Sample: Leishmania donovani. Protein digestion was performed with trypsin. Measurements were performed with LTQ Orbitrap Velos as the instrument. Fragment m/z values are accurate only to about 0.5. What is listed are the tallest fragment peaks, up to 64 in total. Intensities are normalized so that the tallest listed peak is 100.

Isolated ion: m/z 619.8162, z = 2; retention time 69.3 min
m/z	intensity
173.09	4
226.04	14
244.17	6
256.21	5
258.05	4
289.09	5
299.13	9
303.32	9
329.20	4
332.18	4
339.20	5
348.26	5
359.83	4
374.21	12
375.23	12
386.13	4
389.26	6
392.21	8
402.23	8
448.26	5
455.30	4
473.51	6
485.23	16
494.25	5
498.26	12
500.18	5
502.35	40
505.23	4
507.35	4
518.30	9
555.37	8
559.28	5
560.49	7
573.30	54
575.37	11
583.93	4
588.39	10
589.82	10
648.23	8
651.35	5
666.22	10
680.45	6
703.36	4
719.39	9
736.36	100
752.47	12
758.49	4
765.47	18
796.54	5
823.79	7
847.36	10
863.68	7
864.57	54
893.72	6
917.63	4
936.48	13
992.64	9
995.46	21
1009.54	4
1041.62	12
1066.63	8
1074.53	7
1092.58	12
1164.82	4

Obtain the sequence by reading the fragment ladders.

Precursor m/z = 619.8162, charge = 2+, neutral mass = 1237.618 Da.

y series, C-terminal end first, starting from the mass of water plus a proton (19.018):
y(n) 303.32: +284.30 = maybe F + H, or H + M(+15.99), or K/Q + R; order not shown
y(n) 374.21: +70.89 = A
y(n) 502.35: +128.14 = K/Q
y(n) 573.30: +70.95 = A
y(n) 736.36: +163.06 = Y
y(n) 864.57: +128.21 = K/Q
y(n) 995.46: +130.89 = M
y(n) 1066.63: +71.17 = A
Final y -> MH+: 172.00 = maybe A + T, or D + G; order not shown

b ions, from the N-terminus, starting at a proton (1.007):
b2 173.09: +172.08 = maybe A + T, or D + G; order not shown
b3 244.17: +71.08 = A
b4 375.23: +131.06 = M
b6 666.22: +290.99 = maybe C(+57.02) + M, or K/Q + Y; order not shown
b(n) 936.48: +270.26 = maybe N + R; order not shown
b(n) 1092.58: +156.10 = maybe R, or G + V; order not shown
Last b ion to whole peptide (MH+, less water): 128.03 = K/Q

Partial sequence: [172.08 Da]AM(K/Q)YA(K/Q)A[156.10 Da](K/Q).

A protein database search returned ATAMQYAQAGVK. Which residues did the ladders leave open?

172.08: AT, 172.085 by calculation
156.10: GV, 156.090 by calculation
The whole peptide comes to 1237.613 Da, against 1237.618 measured.

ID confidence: secure
Peak labels:
* 173.09 = b2
* 226.04 = b3-18
* 244.17 = b3
* 303.32 = y3
* 374.21 = y4
* 375.23 = b4
* 485.23 = b5-18 or y5-17
* 498.26 = y9(2+)
* 502.35 = y5
* 555.37 = y6-18
* 573.30 = y6
* 575.37 = y11-18(2+)
* 648.23 = b6-18
* 666.22 = b6
* 719.39 = b7-18 or y7-17
* 736.36 = y7
* 847.36 = b8-18 or y8-17
* 864.57 = y8
* 936.48 = b9
* 995.46 = y9
* 1066.63 = y10
* 1074.53 = b11-18
* 1092.58 = b11